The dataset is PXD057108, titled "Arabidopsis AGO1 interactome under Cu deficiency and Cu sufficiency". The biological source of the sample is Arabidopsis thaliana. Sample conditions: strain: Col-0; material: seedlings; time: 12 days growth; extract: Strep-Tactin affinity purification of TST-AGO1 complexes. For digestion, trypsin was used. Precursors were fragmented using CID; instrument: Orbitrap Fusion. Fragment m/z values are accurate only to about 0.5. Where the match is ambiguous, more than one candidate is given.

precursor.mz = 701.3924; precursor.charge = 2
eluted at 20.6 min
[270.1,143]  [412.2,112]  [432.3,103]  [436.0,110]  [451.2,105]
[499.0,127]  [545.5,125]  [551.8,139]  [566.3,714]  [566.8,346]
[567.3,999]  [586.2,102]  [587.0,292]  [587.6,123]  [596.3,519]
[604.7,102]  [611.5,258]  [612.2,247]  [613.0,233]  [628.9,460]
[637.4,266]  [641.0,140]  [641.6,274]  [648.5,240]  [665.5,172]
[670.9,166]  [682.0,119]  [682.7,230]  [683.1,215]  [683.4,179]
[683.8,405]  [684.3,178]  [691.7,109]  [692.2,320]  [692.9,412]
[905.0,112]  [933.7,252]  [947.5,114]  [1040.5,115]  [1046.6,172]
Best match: KQVIGDNGLDSKK (prob. 90%)
Modified residues: none
Chemical formula: C59H104N18O21
Precursor mass error: +5.6 ppm
Intensity explained: 15%
Backbone bonds with an ion: 5 of 12
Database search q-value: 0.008
Neutral mass: 1400.770 Da
Assignments: {"y9": 933.7, "y10": 1046.6, "y12++": 637.4, "b6": 641.6, "b10": 1040.5, "precursor-H2O++": 692.2}